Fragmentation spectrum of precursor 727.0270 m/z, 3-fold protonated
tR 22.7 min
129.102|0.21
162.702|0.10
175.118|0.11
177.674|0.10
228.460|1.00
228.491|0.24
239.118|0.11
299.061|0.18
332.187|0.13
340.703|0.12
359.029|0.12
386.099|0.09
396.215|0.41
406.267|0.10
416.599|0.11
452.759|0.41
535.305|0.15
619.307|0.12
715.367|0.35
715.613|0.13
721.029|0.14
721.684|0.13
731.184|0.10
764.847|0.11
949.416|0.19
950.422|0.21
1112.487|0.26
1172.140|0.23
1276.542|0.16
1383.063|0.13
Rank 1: RLQHQQLYYSQDDSNRK (probable)
Formula: C92H143N31O31
Monoisotopic mass: 2178.0566 Da
Mass error: +1.2 ppm
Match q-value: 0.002
Source protein: Plakophilin-4 (PKP4, Q99569)
Residues: 1108-1124
Organism: Homo sapiens
Residues the ladder does not order: R1-H4, S10-D12, D13-K17
Ion assignments:
129.102|0.21 (y1-H2O)
162.702|0.10 (?)
175.118|0.11 (?)
177.674|0.10 (?)
228.460|1.00 (?)
228.491|0.24 (?)
239.118|0.11 (?)
299.061|0.18 (?)
332.187|0.13 (b5^2)
340.703|0.12 (?)
359.029|0.12 (?)
386.099|0.09 (?)
396.215|0.41 (b6^2)
406.267|0.10 (?)
416.599|0.11 (?)
452.759|0.41 (b7^2)
535.305|0.15 (b4)
619.307|0.12 (y5)
715.367|0.35 (?)
715.613|0.13 (?)
721.029|0.14 (precursor-H2O^3)
721.684|0.13 (?)
731.184|0.10 (?)
764.847|0.11 (?)
949.416|0.19 (y8)
950.422|0.21 (y8 iso1)
1112.487|0.26 (y9)
1172.140|0.23 (?)
1276.542|0.16 (?)
1383.063|0.13 (?)

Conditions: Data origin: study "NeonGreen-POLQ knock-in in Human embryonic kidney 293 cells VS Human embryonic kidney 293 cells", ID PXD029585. Sample source (organism): Homo sapiens. Sample details: strain: HEK-293T; material: nuclear extract; extract: mNeonGreen-Trap immunoprecipitation. Digested with trypsin. Instrument and fragmentation method: Orbitrap Exploris 480, HCD.